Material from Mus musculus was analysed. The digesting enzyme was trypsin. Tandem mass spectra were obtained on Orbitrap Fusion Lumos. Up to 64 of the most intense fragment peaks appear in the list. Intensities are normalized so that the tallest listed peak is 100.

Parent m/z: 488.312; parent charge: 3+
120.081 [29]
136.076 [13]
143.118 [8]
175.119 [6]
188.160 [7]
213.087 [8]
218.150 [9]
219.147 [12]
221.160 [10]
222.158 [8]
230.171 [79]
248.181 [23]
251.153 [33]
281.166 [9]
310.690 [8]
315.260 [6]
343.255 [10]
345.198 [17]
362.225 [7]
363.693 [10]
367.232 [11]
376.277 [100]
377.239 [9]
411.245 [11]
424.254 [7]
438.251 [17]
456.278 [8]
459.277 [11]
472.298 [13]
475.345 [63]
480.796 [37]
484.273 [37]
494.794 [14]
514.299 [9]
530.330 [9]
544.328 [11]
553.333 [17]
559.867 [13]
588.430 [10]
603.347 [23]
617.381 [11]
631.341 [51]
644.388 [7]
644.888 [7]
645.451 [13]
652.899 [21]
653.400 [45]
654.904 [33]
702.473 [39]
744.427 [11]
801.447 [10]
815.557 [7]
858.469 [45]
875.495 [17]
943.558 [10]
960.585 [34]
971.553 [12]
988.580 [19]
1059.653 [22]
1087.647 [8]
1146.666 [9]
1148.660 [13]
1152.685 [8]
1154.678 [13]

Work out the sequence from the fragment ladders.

The precursor m/z of 488.312 at charge 3+ translates to a neutral mass of 1461.914 Da.

The y-ion series, read from the C-terminus, with a start of 19.018 (water plus a proton):
y1 376.277: +357.259 = K(+229.16)
y2 475.345: +99.068 = V
y3 588.430: +113.085 = L/I
y4 645.451: +57.021 = G
y5 702.473: +57.022 = G
y6 815.557: +113.084 = L/I
The gap from the last y ion to the whole peptide (MH+) is 647.36, which corresponds to a gap, left open

b ions, from the N-terminus, starting at a proton (1.007):
b1 345.198: +344.191 = D with the terminal +229.16
b 875.495: +530.297 = a gap, left open
b 988.580: +113.085 = L/I
b 1087.647: +99.067 = V
MH+ minus water minus the last b ion: 357.26 = K(+229.16)

Between the cleavages of b 345.198 and y 815.557, by the precursor mass: 303.17 = maybe F + R; order not shown

The steps fix [TMT6plex]-D(303.17 Da)LGGLVK[TMT6plex], where a mass stands for residues that they leave open. L is written for L/I.

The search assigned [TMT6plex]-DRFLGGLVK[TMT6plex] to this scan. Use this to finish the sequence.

The gap of 303.17 is RF, calculated 303.170.
The whole peptide comes to 1461.907 Da, against 1461.914 measured.

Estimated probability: 0.99
Fragment assignments: 120.081 is F immonium | 230.171 is whole tag | 251.153 is b2++ | 345.198 is b1 | 376.277 is y1 | 438.251 is b6++ | 475.345 is y2 | 484.273 is b2-NH3 | 494.794 is b7++ | 544.328 is b8++ | 559.867 is y8++ | 588.430 is y3 | 631.341 is b3-NH3 | 645.451 is y4 | 702.473 is y5 | 744.427 is b4-NH3 | 801.447 is b5-NH3 | 815.557 is y6 | 858.469 is b6-NH3 | 875.495 is b6 | 960.585 is a7 | 971.553 is b7-NH3 | 988.580 is b7 | 1059.653 is a8 | 1087.647 is b8